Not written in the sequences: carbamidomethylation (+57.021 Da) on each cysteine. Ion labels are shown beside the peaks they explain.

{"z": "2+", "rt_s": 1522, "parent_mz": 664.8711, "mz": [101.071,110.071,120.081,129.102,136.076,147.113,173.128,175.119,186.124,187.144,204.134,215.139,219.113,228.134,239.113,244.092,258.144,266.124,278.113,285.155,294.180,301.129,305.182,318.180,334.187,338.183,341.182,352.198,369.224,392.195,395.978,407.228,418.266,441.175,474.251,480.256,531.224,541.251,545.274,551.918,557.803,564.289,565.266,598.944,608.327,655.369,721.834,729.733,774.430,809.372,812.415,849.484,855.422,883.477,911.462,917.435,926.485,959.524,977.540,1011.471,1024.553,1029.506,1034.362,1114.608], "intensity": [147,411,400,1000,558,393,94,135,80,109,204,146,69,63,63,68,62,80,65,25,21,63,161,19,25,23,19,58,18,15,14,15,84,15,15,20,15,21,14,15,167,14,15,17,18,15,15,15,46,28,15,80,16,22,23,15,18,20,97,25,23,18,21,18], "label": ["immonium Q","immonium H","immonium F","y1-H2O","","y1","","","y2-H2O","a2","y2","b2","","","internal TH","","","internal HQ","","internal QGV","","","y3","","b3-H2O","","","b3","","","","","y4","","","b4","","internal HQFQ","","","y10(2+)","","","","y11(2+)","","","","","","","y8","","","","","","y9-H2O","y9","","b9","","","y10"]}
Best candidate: LTHQFQGVLTGK
Probability: 0.99
Alternatives: none
Neutral mass: 1327.728 Da
Order taken from the database: F5-V8

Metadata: The proteins were cleaved with trypsin. Instrument = Q Exactive HF.